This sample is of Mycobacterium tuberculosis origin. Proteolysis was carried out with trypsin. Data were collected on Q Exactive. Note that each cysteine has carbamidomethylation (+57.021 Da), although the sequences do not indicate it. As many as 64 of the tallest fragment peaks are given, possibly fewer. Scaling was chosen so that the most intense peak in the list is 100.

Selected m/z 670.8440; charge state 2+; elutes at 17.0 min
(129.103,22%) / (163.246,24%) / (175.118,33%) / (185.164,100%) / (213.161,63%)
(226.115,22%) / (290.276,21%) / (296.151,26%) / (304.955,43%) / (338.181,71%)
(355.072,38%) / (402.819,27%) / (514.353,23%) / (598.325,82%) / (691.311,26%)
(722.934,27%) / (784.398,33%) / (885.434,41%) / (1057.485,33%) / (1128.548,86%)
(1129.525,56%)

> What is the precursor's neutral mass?
1339.673 Da, which is the difference m/z − 1.00728 multiplied by 2.

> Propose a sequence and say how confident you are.
* LVAGDTGEPTPQR	0.99

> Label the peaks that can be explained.
y1 = 175.118; a2 = 185.164; b2 = 213.161; y5 = 598.325; y7 = 784.398; y8 = 885.434; y10 = 1057.485; y11 = 1128.548

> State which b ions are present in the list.
b2.

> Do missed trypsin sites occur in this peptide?
No.